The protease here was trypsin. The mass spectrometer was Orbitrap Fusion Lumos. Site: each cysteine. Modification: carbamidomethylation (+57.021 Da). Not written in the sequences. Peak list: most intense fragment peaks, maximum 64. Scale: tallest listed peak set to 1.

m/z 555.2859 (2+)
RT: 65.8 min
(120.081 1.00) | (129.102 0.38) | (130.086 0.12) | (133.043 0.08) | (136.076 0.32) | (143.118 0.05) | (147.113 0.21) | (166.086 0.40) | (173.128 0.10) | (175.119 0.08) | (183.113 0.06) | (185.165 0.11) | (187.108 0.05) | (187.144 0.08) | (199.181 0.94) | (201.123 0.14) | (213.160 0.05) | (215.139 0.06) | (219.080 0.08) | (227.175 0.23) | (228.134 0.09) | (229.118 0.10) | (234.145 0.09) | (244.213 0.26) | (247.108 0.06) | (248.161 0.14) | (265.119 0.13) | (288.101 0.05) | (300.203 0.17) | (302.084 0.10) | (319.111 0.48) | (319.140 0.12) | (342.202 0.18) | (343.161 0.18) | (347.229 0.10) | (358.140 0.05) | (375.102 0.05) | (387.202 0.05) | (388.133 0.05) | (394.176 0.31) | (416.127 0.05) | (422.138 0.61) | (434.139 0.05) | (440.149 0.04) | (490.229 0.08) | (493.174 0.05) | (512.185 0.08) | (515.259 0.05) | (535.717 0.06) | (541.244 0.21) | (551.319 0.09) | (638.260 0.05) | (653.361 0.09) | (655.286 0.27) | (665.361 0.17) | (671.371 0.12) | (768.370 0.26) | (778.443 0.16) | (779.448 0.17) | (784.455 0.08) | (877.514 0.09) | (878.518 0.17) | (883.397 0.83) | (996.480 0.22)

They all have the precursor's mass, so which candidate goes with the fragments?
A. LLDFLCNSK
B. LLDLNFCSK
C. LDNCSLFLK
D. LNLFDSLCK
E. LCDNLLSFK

It's B: LLDLNFCSK. Matching b and y ions: 7 for A, 10 for B, 4 for C, 3 for D and 2 for E.

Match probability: 99%
Matched peaks:
imm(F)	120.081
a2	199.181
y7	883.397
y1-H2O	129.102
y3	394.176
y5	655.286
y6	768.370
b2	227.175
y8	996.480
y4	541.244
y1	147.113
internal DLN	343.161
b3	342.202
internal LD-CO	201.123
y1-NH3	130.086
y5-H2O++	319.140
internal LD	229.118
y2	234.145
internal LN	228.134
b5-H2O	551.319
y8-NH3++	490.229
imm(C(cam))	133.043
y5-NH3	638.260
Probable co-eluting peptide: VKDVQTIVLNGFVTK [z=3] - y2 248.161, y3 347.229, y6 665.361, b6 671.371, y7 778.443, b7 784.455, y8 877.514